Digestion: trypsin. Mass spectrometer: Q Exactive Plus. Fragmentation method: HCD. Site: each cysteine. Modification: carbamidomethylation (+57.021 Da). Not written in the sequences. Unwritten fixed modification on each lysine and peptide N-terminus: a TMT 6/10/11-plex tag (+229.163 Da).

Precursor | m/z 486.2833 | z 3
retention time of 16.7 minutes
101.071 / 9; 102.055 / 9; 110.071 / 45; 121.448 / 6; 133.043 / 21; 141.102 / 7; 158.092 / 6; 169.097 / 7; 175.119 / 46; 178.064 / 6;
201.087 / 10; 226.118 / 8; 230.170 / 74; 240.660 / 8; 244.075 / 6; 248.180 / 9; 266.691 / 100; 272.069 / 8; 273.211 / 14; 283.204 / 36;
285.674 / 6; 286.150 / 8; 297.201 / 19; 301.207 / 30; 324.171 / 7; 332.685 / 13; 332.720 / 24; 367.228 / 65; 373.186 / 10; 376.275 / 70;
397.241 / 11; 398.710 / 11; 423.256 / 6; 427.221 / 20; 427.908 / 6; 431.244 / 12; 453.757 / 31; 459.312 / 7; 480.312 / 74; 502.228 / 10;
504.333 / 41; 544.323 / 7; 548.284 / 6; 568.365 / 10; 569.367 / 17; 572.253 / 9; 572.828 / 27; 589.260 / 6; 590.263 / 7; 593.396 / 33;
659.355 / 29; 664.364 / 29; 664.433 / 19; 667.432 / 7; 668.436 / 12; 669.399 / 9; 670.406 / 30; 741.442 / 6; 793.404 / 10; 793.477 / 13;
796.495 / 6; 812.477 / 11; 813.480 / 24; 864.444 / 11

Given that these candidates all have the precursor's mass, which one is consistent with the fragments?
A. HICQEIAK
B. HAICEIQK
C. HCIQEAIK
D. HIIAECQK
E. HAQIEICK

Pick D, HIIAECQK. b and y ions that find a matching peak: 4 for A, 4 for B, 2 for C, 15 for D and 2 for E.

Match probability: 99%
Ion assignments:
* 101.071 = immonium Q
* 102.055 = immonium E
* 110.071 = immonium H
* 133.043 = immonium C(cam)
* 230.170 = cleaved tag
* 240.660 = b_2^2
* 297.201 = b_3^2
* 324.171 = y_3-NH3^2
* 332.685 = y_3^2
* 332.720 = b_4^2
* 367.228 = b_1
* 376.275 = y_1
* 397.241 = b_5^2
* 480.312 = b_2
* 504.333 = y_2
* 593.396 = b_3
* 664.364 = y_3
* 664.433 = b_4
* 793.404 = y_4
* 793.477 = b_5
* 864.444 = y_5